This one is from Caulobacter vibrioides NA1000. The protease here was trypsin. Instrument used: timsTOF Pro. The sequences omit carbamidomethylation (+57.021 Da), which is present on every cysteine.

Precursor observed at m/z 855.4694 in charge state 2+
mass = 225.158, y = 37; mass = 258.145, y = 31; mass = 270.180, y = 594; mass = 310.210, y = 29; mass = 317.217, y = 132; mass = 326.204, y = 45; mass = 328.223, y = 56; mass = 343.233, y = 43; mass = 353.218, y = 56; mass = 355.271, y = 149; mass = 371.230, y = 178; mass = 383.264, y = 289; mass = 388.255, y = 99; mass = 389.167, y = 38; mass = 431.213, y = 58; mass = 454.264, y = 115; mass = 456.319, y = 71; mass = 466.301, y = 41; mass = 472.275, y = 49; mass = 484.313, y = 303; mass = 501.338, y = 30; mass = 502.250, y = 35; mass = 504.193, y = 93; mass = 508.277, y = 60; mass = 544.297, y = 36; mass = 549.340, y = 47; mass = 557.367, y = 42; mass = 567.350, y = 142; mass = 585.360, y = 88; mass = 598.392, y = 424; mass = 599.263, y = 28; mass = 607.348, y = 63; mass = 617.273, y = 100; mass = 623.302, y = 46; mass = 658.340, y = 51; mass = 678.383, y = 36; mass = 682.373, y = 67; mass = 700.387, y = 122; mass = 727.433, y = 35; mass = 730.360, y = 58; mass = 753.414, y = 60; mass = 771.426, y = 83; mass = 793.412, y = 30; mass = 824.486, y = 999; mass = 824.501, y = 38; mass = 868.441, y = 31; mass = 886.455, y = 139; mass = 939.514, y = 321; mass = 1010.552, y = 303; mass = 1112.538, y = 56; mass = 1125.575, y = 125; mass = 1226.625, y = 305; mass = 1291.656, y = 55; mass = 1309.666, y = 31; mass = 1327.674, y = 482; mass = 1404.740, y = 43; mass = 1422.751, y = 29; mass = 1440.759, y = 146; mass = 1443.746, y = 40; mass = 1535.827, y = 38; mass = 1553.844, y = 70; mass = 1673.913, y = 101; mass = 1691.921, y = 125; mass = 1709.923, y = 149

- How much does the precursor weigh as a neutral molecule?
  Using (m/z − 1.00728) × 2, the mass is 1708.924 Da.

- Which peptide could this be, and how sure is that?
  GVLITTDADPEPLAVAK, probability 99%

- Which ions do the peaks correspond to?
  - y3 +VAK, 317.217
- y4 +A, 388.255
- y5 +L, 501.338
- y6 +P, 598.392
- y7 +E, 727.433
- y8 +P, 824.486
- y9 +D, 939.514
- y10 +A, 1010.552
- y11 +D, 1125.575
- y12 +T, 1226.625
- y13 +T, 1327.674
- y14 +I, 1440.759
- y15 +L, 1553.844
- b3 +GVL, 270.180
- b4 +I, 383.264
- b5 +T, 484.313
- b6 +T, 585.360
- b7 +D, 700.387
- b8 +A, 771.426
- b9 +D, 886.455
- b11 +PE, 1112.538
- y4-NH3, 371.230
- y13-H2O, 1309.666
- y14-H2O, 1422.751
- y15-H2O, 1535.827
- b5-H2O, 466.301
- b6-H2O, 567.350
- b7-H2O, 682.373
- b8-H2O, 753.414
- b9-H2O, 868.441
- a4, 355.271
- a5, 456.319
- a6, 557.367
- parent, 1709.923
- int(LIT-H2O), 310.210
- int(LIT), 328.223
- int(TTDA), 389.167
- int(ITTD), 431.213
- int(PEPLA), 508.277
- int(PEPLAV), 607.348

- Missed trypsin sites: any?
  No.

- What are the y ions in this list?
  y3, y4, y5, y6, y7, y8, y9, y10, y11, y12, y13, y14 and y15.